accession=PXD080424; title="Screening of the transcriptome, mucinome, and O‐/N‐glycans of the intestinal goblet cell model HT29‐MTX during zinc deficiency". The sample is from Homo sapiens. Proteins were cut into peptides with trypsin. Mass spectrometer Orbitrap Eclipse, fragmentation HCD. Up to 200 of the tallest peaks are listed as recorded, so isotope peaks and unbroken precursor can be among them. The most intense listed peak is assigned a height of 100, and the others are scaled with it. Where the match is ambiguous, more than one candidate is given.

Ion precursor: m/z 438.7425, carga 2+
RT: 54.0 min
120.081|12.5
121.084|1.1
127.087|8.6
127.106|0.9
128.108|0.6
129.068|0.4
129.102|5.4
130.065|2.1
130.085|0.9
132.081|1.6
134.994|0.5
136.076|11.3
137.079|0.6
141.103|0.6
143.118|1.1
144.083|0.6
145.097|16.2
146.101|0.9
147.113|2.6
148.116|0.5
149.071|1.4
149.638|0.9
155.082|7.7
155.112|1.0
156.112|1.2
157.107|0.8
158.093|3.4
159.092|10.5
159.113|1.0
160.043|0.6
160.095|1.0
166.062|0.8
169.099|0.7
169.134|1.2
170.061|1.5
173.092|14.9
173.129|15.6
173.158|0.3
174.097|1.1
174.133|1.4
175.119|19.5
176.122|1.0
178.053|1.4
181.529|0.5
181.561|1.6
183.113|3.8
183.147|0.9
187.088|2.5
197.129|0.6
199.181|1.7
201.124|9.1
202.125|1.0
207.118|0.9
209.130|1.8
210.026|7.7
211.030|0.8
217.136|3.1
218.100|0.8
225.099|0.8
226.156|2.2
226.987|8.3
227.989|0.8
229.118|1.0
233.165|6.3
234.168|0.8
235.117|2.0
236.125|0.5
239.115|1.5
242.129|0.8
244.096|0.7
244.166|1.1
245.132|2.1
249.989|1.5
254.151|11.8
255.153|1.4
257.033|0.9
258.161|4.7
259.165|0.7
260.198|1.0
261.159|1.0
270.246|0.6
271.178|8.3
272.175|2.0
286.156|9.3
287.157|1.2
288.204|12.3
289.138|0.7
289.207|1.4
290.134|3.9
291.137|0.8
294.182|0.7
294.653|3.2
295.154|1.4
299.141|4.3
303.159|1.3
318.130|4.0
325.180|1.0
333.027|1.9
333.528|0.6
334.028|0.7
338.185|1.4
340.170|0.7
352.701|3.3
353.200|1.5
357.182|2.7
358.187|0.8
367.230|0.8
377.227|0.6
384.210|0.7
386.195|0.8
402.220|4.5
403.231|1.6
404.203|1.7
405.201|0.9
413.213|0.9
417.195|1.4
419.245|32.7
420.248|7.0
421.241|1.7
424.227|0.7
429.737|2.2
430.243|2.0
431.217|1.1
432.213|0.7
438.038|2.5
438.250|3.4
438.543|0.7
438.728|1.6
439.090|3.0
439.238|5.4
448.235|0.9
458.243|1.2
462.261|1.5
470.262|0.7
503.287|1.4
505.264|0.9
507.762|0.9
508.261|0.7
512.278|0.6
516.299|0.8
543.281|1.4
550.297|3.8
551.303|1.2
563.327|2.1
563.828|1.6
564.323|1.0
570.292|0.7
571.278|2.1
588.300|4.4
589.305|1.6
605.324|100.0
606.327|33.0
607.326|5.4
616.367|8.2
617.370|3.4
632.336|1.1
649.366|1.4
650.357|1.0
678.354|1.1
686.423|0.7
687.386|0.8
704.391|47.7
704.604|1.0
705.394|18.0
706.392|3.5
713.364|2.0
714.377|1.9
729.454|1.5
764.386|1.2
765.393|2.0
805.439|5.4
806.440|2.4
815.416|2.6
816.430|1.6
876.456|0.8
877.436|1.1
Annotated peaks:
175.119 y1 +R
288.204 y2 +L
419.245 y3 +M
605.324 y4 +W
704.391 y5 +V
352.701 y5^2
805.439 y6 +T
173.092 b2 +AT
458.243 b4 +VW
157.107 y1-18
158.093 y1-17
271.178 y2-17
402.220 y3-17
588.300 y4-17
294.653 y4-17^2
155.082 b2-18
254.151 b3-18
571.278 b5-18
145.097 a2
244.166 a3
430.243 a4
429.737 p-18^2
173.129 internal TV-28
183.113 internal TV-18
201.124 internal TV
217.136 internal ML-28
245.132 internal ML
258.161 internal VW-28
286.156 internal VW
290.134 internal WM-28
318.130 internal WM
417.195 internal VWM
159.092 imm W
146.101 a2 13C
160.095 imm W 13C
174.097 b2 13C
174.133 internal TV-28 13C
176.122 y1 13C
202.125 internal TV 13C
255.153 b3-18 13C
259.165 internal VW-28 13C
287.157 internal VW 13C
289.207 y2 13C
291.137 internal WM-28 13C
295.154 y4-17^2 13C
353.200 y5^2 13C
420.248 y3 13C
589.305 y4-17 13C
606.327 y4 13C
607.326 y4 13C2
705.394 y5 13C
706.392 y5 13C2
806.440 y6 13C
Match: ATVWMLR
P(correct): 99%
PTMs: none; Elemental formula: C40H65N11O9S; Theoretical neutral mass: 875.4687 Da; Precursor error: +1.9 ppm; Bonds covered: 6 of 6; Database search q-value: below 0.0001; From protein: Chondroitin sulfate proteoglycan 4 (CSPG4, Q6UVK1); Protein positions: 782-788; Protein's organism: Homo sapiens; Neutral mass: 875.470 Da